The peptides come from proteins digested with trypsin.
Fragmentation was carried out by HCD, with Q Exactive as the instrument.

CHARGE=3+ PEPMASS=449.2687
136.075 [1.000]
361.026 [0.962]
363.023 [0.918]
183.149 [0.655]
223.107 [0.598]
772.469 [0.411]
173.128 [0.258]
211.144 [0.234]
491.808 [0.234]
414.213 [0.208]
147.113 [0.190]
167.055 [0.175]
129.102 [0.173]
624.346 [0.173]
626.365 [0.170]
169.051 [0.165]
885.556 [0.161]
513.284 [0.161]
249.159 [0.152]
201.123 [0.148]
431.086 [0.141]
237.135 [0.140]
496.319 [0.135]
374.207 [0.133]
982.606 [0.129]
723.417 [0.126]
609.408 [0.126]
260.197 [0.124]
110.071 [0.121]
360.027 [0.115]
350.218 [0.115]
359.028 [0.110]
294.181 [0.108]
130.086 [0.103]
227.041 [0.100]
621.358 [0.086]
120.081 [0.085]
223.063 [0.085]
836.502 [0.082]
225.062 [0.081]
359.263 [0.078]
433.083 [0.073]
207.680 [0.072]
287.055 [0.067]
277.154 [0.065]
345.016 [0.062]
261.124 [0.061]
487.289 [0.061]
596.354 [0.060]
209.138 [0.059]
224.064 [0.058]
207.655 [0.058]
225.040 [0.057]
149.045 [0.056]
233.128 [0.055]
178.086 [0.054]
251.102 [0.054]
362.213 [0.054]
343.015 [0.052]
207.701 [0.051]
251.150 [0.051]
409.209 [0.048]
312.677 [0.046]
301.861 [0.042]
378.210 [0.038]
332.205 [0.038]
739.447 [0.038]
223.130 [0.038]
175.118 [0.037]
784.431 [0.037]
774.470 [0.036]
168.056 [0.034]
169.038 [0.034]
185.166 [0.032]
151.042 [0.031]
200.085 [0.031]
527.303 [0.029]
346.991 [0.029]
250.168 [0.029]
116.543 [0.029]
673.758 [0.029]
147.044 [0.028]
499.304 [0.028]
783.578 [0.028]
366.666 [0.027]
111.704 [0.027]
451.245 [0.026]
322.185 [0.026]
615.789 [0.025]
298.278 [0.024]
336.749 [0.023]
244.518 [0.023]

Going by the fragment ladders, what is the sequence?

For precursor m/z 449.2687 and charge 3+: neutral mass 1344.784 Da.

y series from the C-terminal end, starting value H2O + H+ (19.018):
y1 147.113: +128.095 = K
y2 260.197: +113.084 = L/I
y3 359.263: +99.066 = V
y4 496.319: +137.056 = H
y5 609.408: +113.089 = L/I
y6 772.469: +163.061 = Y
y7 885.556: +113.087 = L/I
y8 982.606: +97.050 = P
Beyond the last y ion, up to the whole peptide (MH+): 363.19 = an unread stretch

Reading, N- to C-terminus: (363.19 Da)PLYLHVLK (unresolved stretches are given as masses). Mass does not tell L from I, so L stands for either.

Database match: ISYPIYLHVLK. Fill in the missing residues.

Gap 363.19 -> ISY (363.179)
Calculated mass 1344.781 Da; observed 1344.784 Da.

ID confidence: secure
Matched peaks: 110.07 is imm. H, 129.10 is y1-H2O+, 130.09 is y1-NH3+, 136.08 is imm. Y, 147.11 is y1+, 173.13 is a2+, 201.12 is b2+, 260.20 is y2+, 350.22 is LHV internal, 359.26 is y3+, 374.21 is YPI internal, 414.21 is YLH internal, 487.29 is PIYL internal, 491.81 is y8++, 496.32 is y4+, 513.28 is YLHV internal, 609.41 is y5+, 624.35 is PIYLH internal, 723.42 is PIYLHV internal, 772.47 is y6+, 885.56 is y7+, 982.61 is y8+